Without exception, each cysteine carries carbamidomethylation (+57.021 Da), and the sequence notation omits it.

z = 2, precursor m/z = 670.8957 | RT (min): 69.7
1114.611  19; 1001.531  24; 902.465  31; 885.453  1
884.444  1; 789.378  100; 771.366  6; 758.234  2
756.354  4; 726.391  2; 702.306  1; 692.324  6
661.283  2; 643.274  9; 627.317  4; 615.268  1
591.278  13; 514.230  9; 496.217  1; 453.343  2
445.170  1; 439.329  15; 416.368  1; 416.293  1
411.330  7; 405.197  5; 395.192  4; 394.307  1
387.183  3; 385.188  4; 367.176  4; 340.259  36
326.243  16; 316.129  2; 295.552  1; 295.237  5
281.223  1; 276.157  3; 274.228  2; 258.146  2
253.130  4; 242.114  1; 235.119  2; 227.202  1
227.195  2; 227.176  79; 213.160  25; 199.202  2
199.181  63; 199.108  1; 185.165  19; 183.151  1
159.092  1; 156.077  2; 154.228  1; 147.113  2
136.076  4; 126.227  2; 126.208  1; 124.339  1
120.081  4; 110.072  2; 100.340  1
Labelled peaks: 147.113 y1, 276.157 y2, 405.197 y3, 591.278 y4, 692.324 y5, 789.378 y6, 395.192 y6^2, 902.465 y7, 1001.531 y8, 1114.611 y9, 227.176 b2, 340.259 b3, 439.329 b4, 258.146 y2-H2O, 387.183 y3-H2O, 771.366 y6-H2O, 884.444 y7-H2O, 199.181 a2, 411.330 a4, 185.165 IV-CO internal, 199.108 PT internal, 213.160 IV internal, 316.129 WE internal, 326.243 LIV internal, 367.176 PTW-H2O internal, 385.188 PTW internal, 445.170 WEE internal, 514.230 PTWE internal, 643.274 PTWEE internal, 159.092 W immonium, 885.453 y7-H2O M+1
Peptide candidates:
1. LLIVIPTWEEK, 99%
Mods: none | Formula: C65H105N13O17 | Theoretical neutral mass: 1339.7751 Da | Precursor error: +1.3 ppm | Intensity explained: 89% | Backbone bonds with an ion: 9 of 10 | Observed mass: 1339.777 Da | Residues the ladder does not order: none

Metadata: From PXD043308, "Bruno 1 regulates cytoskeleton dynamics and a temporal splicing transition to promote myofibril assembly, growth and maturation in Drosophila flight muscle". This one is from Drosophila melanogaster. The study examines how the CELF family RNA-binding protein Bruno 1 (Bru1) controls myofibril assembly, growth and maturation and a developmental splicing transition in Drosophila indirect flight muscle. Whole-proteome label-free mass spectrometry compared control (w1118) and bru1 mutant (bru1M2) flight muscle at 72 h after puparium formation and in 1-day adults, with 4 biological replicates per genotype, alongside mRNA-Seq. Experimental condition: material: flight muscle. Digestion: trypsin. Instrument: Q Exactive HF; fragmentation: HCD.